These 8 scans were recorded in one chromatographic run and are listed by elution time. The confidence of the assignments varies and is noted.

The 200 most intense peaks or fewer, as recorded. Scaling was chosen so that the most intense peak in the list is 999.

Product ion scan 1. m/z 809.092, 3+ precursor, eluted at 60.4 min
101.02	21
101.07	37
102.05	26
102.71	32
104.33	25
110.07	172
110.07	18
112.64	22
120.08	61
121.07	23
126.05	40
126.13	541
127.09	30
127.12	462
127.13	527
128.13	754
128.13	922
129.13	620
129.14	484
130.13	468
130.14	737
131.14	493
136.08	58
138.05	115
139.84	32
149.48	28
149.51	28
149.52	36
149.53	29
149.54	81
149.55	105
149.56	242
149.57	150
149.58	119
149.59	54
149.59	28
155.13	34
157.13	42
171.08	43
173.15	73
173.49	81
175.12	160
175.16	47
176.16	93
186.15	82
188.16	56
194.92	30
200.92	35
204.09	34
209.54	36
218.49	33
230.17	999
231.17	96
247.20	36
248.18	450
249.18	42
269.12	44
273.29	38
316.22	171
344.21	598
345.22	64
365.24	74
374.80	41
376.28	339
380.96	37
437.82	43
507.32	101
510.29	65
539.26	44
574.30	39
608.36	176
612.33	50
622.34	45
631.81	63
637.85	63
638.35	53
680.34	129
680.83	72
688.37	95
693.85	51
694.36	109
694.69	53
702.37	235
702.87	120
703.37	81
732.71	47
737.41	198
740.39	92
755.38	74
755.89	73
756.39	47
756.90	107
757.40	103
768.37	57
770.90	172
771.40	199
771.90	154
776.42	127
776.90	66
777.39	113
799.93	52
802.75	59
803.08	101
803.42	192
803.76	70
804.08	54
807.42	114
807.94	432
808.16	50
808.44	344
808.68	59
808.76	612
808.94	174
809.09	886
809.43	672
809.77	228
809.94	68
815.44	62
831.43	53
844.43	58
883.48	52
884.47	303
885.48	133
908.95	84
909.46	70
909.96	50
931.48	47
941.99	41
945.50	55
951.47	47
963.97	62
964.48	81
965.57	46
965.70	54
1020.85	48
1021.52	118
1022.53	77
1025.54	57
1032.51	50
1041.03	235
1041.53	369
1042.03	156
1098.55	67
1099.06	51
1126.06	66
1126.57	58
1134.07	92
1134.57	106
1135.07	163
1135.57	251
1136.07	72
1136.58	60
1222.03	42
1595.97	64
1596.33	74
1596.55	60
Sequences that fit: not identified

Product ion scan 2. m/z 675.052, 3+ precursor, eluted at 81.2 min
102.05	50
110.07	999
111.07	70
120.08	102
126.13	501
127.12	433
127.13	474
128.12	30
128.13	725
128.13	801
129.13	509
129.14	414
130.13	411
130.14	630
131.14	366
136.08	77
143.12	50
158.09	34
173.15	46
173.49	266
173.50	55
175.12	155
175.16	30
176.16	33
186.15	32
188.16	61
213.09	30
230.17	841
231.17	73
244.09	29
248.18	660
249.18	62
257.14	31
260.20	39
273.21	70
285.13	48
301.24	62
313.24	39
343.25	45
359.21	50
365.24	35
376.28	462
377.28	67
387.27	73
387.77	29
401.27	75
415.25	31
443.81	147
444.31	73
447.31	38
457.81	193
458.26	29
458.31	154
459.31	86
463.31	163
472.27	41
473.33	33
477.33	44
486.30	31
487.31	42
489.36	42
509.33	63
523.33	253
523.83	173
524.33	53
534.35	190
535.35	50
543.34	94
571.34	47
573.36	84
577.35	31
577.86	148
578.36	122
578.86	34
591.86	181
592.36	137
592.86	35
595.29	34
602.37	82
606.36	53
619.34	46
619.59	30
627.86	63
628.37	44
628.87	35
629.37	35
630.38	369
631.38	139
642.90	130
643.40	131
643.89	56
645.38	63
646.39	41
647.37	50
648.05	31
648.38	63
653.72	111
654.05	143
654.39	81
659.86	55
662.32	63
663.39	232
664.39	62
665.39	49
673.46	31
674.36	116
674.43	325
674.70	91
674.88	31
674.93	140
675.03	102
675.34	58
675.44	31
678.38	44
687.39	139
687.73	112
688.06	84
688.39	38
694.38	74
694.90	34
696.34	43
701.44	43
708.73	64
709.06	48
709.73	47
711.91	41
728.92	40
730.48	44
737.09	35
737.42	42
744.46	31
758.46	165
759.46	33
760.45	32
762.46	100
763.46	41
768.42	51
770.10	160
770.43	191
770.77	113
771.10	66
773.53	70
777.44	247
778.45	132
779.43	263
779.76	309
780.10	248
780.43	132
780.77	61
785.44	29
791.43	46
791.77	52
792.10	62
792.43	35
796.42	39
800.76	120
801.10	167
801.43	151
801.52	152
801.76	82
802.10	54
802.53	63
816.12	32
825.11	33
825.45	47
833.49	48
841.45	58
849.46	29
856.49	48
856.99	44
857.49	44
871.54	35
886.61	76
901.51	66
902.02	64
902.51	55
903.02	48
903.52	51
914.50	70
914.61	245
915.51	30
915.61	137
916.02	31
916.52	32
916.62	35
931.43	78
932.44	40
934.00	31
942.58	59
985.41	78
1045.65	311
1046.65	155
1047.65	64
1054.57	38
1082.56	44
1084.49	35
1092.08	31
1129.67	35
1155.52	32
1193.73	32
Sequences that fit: not identified

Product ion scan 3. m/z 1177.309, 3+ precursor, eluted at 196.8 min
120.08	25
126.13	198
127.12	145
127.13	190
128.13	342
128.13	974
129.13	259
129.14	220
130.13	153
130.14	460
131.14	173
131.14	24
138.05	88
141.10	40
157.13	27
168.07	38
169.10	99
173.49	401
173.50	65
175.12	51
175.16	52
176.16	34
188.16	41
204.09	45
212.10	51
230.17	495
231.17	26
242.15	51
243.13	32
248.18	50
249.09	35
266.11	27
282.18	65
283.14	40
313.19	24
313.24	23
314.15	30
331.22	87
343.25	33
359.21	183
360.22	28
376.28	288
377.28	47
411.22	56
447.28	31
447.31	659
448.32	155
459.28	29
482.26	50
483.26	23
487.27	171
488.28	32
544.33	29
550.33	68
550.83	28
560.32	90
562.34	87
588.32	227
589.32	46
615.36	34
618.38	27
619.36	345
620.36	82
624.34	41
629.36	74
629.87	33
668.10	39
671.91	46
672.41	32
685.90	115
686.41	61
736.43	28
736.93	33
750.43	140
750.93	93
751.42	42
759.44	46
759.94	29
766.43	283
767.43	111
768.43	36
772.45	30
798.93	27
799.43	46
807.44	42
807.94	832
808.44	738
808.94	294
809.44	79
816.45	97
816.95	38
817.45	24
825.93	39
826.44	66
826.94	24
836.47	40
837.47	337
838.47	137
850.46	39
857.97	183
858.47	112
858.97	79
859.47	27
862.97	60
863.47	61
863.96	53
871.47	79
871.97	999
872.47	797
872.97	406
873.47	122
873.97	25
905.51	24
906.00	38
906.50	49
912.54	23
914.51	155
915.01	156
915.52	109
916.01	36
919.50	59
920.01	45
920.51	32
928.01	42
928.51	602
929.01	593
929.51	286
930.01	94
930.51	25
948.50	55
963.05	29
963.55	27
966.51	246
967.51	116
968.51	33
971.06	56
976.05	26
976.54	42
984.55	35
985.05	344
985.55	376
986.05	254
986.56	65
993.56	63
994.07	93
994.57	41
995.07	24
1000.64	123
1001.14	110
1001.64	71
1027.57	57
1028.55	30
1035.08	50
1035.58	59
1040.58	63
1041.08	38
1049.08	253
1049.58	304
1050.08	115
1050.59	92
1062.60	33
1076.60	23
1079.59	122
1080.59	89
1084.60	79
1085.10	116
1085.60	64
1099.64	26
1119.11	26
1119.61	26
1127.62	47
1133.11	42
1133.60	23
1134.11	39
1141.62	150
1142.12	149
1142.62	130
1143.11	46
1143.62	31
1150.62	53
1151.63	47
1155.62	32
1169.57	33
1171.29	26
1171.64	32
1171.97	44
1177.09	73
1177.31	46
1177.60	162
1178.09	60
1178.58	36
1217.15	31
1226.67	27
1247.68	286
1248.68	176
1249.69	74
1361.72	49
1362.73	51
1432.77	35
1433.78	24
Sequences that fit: no reliable match

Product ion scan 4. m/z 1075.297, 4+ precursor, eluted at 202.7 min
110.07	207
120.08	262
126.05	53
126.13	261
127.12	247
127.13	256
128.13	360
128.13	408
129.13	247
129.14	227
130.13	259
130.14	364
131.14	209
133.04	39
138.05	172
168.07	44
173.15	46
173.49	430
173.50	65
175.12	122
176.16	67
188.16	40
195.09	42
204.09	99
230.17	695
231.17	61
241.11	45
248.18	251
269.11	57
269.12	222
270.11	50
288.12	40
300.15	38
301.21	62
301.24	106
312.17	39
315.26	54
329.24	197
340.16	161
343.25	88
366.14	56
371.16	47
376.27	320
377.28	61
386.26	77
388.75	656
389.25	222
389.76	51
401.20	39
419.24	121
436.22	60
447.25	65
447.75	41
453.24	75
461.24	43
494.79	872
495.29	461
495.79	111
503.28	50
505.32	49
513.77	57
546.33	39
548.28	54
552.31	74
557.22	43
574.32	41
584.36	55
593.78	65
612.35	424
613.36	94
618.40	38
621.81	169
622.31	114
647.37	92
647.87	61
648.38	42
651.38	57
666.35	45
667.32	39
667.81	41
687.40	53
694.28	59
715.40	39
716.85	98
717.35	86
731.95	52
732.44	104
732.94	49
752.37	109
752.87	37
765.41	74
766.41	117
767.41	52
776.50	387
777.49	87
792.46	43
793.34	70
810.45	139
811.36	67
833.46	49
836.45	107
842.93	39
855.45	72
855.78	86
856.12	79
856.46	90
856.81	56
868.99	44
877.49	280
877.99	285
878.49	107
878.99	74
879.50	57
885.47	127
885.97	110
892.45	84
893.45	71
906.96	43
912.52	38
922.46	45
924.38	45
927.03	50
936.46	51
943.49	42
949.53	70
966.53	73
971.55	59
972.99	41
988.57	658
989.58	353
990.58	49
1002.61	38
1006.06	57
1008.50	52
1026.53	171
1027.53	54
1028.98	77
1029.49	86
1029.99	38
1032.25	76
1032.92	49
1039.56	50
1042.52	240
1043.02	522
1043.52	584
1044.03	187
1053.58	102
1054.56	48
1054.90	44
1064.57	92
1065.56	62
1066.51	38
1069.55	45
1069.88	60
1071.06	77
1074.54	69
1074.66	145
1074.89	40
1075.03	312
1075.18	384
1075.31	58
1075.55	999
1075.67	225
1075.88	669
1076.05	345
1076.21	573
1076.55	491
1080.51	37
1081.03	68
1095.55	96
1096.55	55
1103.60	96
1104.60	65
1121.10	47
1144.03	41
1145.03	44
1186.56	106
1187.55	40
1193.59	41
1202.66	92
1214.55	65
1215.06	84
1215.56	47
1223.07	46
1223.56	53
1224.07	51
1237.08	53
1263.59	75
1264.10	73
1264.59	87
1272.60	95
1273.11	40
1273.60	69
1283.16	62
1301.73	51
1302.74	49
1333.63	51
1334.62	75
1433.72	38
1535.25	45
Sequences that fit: no confident match

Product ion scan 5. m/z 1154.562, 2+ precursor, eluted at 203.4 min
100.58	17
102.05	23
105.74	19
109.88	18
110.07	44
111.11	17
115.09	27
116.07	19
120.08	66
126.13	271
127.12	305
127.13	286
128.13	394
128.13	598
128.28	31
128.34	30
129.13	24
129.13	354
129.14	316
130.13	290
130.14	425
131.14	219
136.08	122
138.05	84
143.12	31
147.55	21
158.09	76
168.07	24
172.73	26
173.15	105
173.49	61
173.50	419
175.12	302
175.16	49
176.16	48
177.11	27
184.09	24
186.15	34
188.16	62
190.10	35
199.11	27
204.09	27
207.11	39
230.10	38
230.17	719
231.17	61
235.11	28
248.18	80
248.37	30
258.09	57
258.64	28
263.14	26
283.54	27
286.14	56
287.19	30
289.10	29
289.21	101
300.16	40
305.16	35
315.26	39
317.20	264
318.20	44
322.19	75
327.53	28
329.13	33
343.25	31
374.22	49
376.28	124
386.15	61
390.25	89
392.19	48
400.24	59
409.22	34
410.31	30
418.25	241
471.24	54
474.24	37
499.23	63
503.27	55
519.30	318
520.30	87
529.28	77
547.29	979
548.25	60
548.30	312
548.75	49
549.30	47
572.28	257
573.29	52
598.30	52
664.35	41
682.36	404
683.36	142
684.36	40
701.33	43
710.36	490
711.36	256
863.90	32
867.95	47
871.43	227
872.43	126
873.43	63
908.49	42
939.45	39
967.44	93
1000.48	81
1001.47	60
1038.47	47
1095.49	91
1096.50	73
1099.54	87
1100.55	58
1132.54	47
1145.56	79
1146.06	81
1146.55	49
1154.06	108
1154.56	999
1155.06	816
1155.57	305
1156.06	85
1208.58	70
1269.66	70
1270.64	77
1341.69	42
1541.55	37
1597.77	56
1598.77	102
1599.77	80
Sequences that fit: unidentified
Several fragments fit a peptide of similar m/z: [+229.1629]-STEYPC[+57.0215]AGLVEGLEYSFR (2+), giving y(1) 175.12, y(2) 322.19, y(3) 409.22, b(2) 418.25, b(3) 547.29, y(4) 572.28, y(5) 701.33, b(4) 710.36, y(7) 871.43, b(6) 967.44, y(8) 1000.48, b(7) 1038.47, b(8) 1095.49, y(9) 1099.54, b(9) 1208.58, y(11) 1269.66, y(14) 1597.77

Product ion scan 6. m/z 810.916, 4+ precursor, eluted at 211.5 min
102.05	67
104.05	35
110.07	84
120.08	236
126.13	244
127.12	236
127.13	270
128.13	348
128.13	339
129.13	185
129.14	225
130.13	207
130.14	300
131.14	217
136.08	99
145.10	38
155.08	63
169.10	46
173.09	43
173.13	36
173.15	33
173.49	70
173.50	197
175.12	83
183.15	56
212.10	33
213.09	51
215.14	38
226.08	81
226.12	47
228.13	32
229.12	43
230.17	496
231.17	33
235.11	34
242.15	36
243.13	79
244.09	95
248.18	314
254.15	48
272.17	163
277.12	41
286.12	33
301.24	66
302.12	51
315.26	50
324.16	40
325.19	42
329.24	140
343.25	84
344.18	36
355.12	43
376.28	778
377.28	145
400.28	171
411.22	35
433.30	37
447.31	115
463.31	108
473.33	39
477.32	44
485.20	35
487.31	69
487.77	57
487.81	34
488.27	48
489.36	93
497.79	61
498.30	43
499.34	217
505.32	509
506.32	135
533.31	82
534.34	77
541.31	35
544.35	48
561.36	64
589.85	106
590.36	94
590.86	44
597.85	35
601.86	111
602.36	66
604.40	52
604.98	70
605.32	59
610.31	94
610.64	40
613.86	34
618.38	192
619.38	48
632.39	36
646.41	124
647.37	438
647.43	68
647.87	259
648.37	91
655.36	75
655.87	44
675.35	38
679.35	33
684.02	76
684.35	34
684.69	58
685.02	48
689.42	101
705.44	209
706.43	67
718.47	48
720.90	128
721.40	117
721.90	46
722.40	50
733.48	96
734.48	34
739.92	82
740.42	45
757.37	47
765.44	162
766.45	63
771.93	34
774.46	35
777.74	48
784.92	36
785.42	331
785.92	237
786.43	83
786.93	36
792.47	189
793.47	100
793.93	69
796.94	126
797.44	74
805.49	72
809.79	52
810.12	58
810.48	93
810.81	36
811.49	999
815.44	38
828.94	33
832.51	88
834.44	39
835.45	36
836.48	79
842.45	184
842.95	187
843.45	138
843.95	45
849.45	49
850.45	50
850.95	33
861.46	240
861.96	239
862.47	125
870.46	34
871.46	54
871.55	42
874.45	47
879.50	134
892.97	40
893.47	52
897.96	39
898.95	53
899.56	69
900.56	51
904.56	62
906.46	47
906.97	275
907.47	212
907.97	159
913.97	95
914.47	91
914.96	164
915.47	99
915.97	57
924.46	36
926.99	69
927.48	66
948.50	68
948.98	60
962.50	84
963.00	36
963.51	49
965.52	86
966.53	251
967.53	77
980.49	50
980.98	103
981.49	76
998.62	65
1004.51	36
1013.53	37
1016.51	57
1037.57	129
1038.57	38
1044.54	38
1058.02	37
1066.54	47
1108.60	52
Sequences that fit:
1. [+229.1629]-LGVFWEPPYATGMGEEGATNVC[+57.0215]GVIK[+229.1629]	0.90
Formula: C141[13C]8H228N32[15N]2O42S2; Calculated monoisotopic mass: 3239.6401 Da; Intensity explained: 25%; Backbone bonds with an ion: 6 of 25
Annotation:
376.28  y(1)
230.17  cleaved tag
128.13  reporter
128.13  reporter
130.14  reporter
127.13  reporter
126.13  reporter
120.08  immonium F
127.12  reporter
129.14  reporter
131.14  reporter
499.34  b(3)
130.13  reporter
129.13  reporter
400.28  b(2)
377.28  y(1) isotope
646.41  b(4)
136.08  immonium Y
489.36  y(2)
343.25  b(1)
102.05  immonium E
315.26  a(1)
104.05  immonium M
231.17  cleaved tag isotope

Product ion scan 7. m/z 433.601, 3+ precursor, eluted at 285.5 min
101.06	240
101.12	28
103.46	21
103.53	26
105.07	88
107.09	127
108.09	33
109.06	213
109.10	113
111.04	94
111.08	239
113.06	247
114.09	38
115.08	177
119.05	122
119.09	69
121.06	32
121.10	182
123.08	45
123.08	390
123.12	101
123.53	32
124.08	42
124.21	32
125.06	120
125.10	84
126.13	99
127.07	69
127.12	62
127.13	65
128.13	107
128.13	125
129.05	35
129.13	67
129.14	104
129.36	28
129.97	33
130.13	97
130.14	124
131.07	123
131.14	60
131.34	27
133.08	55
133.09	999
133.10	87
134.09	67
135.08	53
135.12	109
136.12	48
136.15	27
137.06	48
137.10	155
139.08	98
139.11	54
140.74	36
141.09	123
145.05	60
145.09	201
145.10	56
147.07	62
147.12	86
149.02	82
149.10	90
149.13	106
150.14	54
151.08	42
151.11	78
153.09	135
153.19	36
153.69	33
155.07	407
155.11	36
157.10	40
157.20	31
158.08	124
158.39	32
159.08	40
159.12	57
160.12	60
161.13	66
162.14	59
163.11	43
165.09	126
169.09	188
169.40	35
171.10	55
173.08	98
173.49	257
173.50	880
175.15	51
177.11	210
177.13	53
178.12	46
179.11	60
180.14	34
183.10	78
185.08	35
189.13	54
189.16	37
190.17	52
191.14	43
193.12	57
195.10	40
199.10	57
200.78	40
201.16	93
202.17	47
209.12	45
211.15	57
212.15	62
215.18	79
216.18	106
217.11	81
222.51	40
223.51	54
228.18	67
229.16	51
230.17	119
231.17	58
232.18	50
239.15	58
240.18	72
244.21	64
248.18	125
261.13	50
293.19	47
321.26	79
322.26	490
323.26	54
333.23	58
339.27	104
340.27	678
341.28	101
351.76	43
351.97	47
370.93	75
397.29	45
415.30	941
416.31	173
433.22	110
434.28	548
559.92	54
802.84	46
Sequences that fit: none found

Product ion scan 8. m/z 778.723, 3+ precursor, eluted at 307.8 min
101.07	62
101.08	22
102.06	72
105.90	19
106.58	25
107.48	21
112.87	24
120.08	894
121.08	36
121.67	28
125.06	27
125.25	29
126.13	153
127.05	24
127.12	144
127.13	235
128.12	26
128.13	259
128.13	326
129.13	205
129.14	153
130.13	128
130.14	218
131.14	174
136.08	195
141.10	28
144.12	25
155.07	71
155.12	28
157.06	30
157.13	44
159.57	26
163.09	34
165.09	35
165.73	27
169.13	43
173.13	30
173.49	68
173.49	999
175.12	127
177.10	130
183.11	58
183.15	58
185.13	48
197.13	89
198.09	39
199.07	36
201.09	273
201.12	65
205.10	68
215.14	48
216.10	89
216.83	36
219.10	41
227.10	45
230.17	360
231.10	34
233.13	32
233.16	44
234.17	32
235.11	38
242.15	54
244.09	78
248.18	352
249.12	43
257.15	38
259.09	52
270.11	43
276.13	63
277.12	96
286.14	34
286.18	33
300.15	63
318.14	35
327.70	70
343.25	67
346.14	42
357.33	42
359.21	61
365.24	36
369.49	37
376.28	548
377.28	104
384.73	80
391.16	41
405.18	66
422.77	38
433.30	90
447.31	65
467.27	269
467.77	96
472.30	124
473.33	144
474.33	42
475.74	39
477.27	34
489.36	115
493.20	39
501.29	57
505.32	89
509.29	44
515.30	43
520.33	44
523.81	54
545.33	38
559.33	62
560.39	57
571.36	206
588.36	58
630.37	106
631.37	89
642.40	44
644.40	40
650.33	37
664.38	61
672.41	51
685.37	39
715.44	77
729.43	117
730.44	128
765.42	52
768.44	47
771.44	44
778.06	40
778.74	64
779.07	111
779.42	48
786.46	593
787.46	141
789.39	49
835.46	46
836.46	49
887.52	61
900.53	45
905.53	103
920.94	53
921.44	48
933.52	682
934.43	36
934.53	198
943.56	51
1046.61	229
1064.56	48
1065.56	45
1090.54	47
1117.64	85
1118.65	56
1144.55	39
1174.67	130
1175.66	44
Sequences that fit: unknown

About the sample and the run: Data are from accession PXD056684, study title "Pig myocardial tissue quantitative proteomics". Sample from Sus scrofa domesticus. The sample: strain: Large White; material: myocardial tissue. Digestion: trypsin. Run on Orbitrap Fusion, fragmented with HCD.